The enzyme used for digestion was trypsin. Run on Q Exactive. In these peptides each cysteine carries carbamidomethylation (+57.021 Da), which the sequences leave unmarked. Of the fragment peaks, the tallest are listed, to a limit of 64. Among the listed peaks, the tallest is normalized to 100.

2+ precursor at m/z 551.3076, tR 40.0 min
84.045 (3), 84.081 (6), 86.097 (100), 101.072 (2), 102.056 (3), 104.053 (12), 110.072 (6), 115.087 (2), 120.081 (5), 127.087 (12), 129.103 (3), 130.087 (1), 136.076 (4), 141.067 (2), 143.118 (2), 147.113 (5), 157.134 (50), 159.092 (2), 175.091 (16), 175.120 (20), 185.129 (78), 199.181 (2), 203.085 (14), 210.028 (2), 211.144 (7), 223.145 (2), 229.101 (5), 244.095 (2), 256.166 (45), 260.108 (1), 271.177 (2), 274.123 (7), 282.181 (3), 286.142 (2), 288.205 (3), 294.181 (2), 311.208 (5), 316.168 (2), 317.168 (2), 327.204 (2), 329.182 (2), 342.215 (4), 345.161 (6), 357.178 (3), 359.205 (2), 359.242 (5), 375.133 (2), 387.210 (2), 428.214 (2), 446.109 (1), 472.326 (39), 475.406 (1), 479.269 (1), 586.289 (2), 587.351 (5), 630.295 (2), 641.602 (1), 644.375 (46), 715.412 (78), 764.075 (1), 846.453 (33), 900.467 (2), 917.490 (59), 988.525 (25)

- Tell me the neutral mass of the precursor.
  It is 1100.601 Da, since (m/z − 1.00728) × 2 gives that value.

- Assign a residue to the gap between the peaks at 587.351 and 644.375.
  Observed 57.024, residue mass 57.021, matched to glycine (G).

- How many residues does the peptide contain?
  It has 11 residues.

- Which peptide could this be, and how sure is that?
  - IAAMAGDIALR, confident

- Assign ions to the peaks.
  86.097 = imm(L/I), 104.053 = imm(M), 157.134 = a2, 175.091 = internal AM-CO, 175.120 = y1, 185.129 = b2, 203.085 = internal AM, 244.095 = internal AGD, 256.166 = b3, 260.108 = internal MAG, 271.177 = y2-NH3, 274.123 = internal AAM, 286.142 = internal GDI, 288.205 = y2, 294.181 = y5^2, 342.215 = y3-NH3, 345.161 = internal AAMA, 357.178 = internal AGDI, 359.242 = y3, 375.133 = internal MAGD, 387.210 = b4, 472.326 = y4, 587.351 = y5, 630.295 = b7, 644.375 = y6, 715.412 = y7, 846.453 = y8, 900.467 = y9-NH3, 917.490 = y9, 988.525 = y10